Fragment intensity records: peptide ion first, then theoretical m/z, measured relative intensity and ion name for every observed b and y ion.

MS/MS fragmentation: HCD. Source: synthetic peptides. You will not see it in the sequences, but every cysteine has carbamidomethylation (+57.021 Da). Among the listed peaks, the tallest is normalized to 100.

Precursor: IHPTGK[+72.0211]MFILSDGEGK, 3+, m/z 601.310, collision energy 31
147.113 22 y1
204.134 36 y2
225.129 1 b4++
251.150 31 b2
333.177 8 y3
353.174 6 y7++
353.698 36 b6++
390.198 38 y4
419.218 18 b7++
449.251 3 b4
492.752 14 b8++
505.225 22 y5
506.272 7 b5
549.294 1 b9++
592.257 83 y6
648.829 1 y11++
649.352 1 b11++
705.341 100 y7
706.388 78 b6
706.866 1 b12++
818.425 46 y8
828.409 1 b15++
837.429 47 b7
965.494 16 y9
984.497 36 b8
1096.534 4 y10
1097.581 17 b9
1353.672 1 y12

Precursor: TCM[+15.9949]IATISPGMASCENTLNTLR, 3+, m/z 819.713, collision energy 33
175.119 100 y1
288.203 26 y2
389.251 29 y3
503.294 74 y4
593.242 68 b5
616.378 40 y5
717.425 37 y6
831.468 77 y7
960.511 82 y8
1025.009 7 y19++
1466.673 9 y13

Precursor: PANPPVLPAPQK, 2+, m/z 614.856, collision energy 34
147.113 31 y1
169.097 58 b2
275.171 3 y2
283.140 59 b3
372.224 47 y3
380.193 13 b4
425.263 12 y8++
473.790 58 y9++
540.314 58 y5
653.398 20 y6
689.398 13 b7
752.466 3 y7
849.519 47 y8
857.488 5 b9
946.572 100 y9
1060.615 11 y10
1131.652 9 y11

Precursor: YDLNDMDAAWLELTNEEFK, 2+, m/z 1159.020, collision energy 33
147.113 71 y1
279.098 100 b2
294.181 49 y2
392.182 18 b3
423.224 31 y3
506.225 18 b4
552.266 34 y4
621.251 31 b5
666.309 55 y5
767.357 97 y6
880.441 59 y7
1009.484 60 y8
1122.568 72 y9
1308.647 47 y10
1379.684 40 y11
1565.748 19 y13

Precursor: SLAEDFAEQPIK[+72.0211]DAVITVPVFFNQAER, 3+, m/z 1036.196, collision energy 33
175.119 8 y1
201.123 6 b2
272.160 7 b3
304.162 2 y2
375.199 3 y3
401.203 2 b4
503.257 1 y4
516.230 3 b5
554.283 8 y9++
617.300 3 y5
654.341 2 y11++
663.298 3 b6
701.348 2 b12++
734.336 5 b7
764.369 4 y6
794.380 2 b14++
863.378 5 b8
911.437 10 y7
991.437 10 b9
1010.505 3 y8
1107.558 100 y9
1201.573 5 b11
1206.627 8 y10
1307.674 15 y11
1420.758 7 y12

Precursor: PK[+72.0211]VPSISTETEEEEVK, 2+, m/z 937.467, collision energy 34
147.113 7 y1
246.181 5 y2
298.176 100 b2
375.224 2 y3
397.245 39 b3
504.266 2 y4
633.309 4 y5
863.399 5 y7
992.442 4 y8
1093.490 3 y9
1180.522 9 y10
1477.690 46 y13
1576.759 7 y14

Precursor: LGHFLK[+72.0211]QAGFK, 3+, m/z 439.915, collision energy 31
147.113 67 y1
171.113 6 b2
211.624 6 y4++
275.653 1 y5++
294.181 21 y2
308.172 39 b3
351.203 37 y3
375.711 8 y6++
384.724 27 b6++
422.240 100 y4
432.253 5 y7++
448.753 6 b7++
455.240 37 b4
484.272 7 b8++
550.298 41 y5
568.324 58 b5
574.317 3 y9++
586.317 2 b10++
602.827 23 y10++
750.414 14 y6
768.440 26 b6
863.499 9 y7
896.499 5 b7
1010.567 15 y8
1024.557 1 b9

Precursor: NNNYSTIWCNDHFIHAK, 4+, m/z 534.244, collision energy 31
147.113 86 y1
218.150 57 y2
229.093 31 b2
343.136 39 b3
355.209 77 y3
381.178 1 y9+++
443.205 6 y10+++
468.293 12 y4
491.249 9 y8++
506.199 35 b4
571.264 69 y9++
593.231 3 b5
664.304 100 y10++
720.846 24 y11++
752.420 6 y6
760.305 3 b12++
771.370 12 y12++
896.417 2 y14++
953.439 12 y15++
981.490 12 y8
1141.521 5 y9
1153.473 4 b9
1327.600 4 y10

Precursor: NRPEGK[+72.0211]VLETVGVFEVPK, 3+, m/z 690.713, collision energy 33
147.113 10 y1
244.166 70 y2
249.127 3 b4++
271.151 14 b2
310.176 1 y5++
343.234 14 y3
368.204 1 b3
377.696 38 b6++
427.230 24 b7++
437.755 1 y8++
472.277 7 y4
483.772 13 b8++
488.279 1 y9++
497.247 7 b4
548.293 6 b9++
554.268 5 b5
598.817 8 b10++
619.345 19 y5
676.862 4 b12++
718.413 10 y6
726.396 11 b13++
754.384 72 b6
775.435 66 y7
853.453 100 b7
864.452 1 b15++
874.503 17 y8
966.537 30 b8
975.551 24 y9
978.544 3 y17++
1095.579 21 b9
1104.594 17 y10
1196.627 9 b10
1217.678 8 y11
1295.695 2 b11
1316.746 1 y12
1352.717 4 b12
1451.785 2 b13

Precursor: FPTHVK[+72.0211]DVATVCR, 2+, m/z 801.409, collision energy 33
175.119 87 y1
245.128 59 b2
346.176 39 b3
483.235 100 b4
498.761 10 b8++
582.303 84 b5
782.420 33 b6
897.446 44 b7
996.515 76 b8
1067.552 24 b9
1119.583 7 y9
1168.600 9 b10
1267.668 8 b11

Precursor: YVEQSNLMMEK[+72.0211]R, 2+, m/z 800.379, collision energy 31
175.119 64 y1
263.139 53 b2
375.235 26 y2
392.182 18 b3
504.278 8 y3
520.240 16 b4
604.792 9 y9++
607.272 38 b5
635.318 73 y4
766.359 100 y5
879.443 33 y6
993.486 55 y7
1080.518 75 y8
1096.480 4 b9
1208.576 27 y9
1337.619 68 y10
1436.687 6 y11

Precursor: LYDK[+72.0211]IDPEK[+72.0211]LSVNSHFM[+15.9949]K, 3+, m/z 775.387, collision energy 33
147.113 100 y1
277.155 35 b2
294.148 20 y2
392.182 20 b3
441.217 14 y3
592.298 41 b4
665.308 17 y5
704.350 19 y11++
705.382 17 b5
752.877 54 y12++
773.406 15 b12++
779.350 56 y6
810.390 17 y13++
820.409 30 b6
878.419 28 y7
965.451 92 y8
1078.535 41 y9
1278.651 41 y10
1504.746 13 y12

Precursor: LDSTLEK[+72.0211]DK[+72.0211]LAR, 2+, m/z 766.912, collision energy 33
175.119 19 y1
229.118 28 b2
246.156 17 y2
316.150 8 b3
359.240 12 y3
417.198 7 b4
437.753 3 y6++
530.282 1 b5
558.817 3 y8++
559.356 24 y4
674.383 36 y5
859.441 2 b7
874.499 57 y6
1003.542 100 y7
1116.626 50 y8
1217.674 17 y9
1304.706 19 y10
1419.733 11 y11

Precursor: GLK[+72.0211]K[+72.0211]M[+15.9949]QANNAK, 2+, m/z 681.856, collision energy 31
147.113 69 y1
171.113 60 b2
218.150 71 y2
332.193 65 y3
371.229 100 b3
446.236 71 y4
517.273 53 y5
571.345 25 b4
573.285 11 b9++
596.803 65 y9++
608.803 14 b10++
645.331 26 y6
792.367 68 y7
917.476 6 b7
992.483 75 y8
1192.599 22 y9
1216.599 6 b10